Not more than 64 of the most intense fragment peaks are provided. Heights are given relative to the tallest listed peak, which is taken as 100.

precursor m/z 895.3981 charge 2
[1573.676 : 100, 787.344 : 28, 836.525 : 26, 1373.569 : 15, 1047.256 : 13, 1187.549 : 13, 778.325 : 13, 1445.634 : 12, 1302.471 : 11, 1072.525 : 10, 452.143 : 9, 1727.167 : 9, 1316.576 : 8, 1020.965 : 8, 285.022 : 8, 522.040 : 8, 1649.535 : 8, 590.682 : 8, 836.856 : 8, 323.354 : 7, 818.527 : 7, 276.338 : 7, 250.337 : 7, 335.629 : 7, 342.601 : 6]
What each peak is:
b14	1573.676
b14++	787.344
b12	1373.569
b10	1187.549
b14-H2O++	778.325
b9	1072.525
b11	1316.576
Putative peptide: SYHVQESLQDEGAEPT, highly likely
PTMs: none
Elemental formula: C75H112N20O31
Precursor mass error: +0.8 ppm
Matched intensity: 53%
Bond coverage: 5 of 15
Protein: Ezrin (EZR, P15311)
Protein positions: 482-497
Taxon: Homo sapiens
Residues whose order the peaks leave open: S1-Q9, A13-E14, P15-T16

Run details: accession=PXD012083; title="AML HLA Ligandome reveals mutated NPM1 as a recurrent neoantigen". Sample organism: Homo sapiens. Recorded for this sample: material: peripheral blood mononuclear cells; clinical group: acute myeloid leukemia; extract: HLA-bound peptides (immunoprecipitation). The analysis was done without digesting the sample with a protease. Fragmentation by CID.